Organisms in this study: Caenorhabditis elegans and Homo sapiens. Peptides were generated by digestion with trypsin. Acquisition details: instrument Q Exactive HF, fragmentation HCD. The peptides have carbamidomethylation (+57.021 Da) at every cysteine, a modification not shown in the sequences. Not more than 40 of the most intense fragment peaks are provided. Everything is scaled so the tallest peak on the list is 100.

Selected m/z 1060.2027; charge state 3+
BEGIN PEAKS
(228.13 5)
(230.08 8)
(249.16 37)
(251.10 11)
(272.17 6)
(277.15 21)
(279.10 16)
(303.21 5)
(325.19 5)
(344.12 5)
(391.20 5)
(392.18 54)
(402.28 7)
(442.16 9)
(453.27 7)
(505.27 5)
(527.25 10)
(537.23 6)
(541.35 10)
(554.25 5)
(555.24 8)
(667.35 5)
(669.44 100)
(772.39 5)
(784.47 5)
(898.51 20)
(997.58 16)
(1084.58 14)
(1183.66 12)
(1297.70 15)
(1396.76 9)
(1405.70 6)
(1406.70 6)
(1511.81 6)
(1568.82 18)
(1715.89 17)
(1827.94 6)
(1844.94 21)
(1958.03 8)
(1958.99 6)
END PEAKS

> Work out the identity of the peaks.
ion	m/z
y2	303.21
y3	402.28
y6	669.44
y7	784.47
y8	898.51
y9	997.58
y10	1183.66
y11	1297.70
y12	1396.76
y13	1511.81
y14	1568.82
y15	1715.89
y16	1844.94
y17	1958.03
y19^2+	1084.58
b2	277.15
b3	392.18
b4	555.24
b4-H2O	537.23
a2	249.16
a4	527.25
LN internal	228.13
ND internal	230.08
YD-CO internal	251.10
YD internal	279.10
NPL internal	325.19
NDN internal	344.12
YLN internal	391.20
YDY internal	442.16
PLIE internal	453.27

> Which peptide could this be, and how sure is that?
LYDYLNDNPLIEFGDVNWVNDPAVVRK [confident, 99%]

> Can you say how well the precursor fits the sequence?
Since the calculated m/z is 1060.1996, the error works out to +2.9 ppm.

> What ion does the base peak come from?
m/z 669.44, ion y6, the last 6 residues (PAVVRK), charge 1+.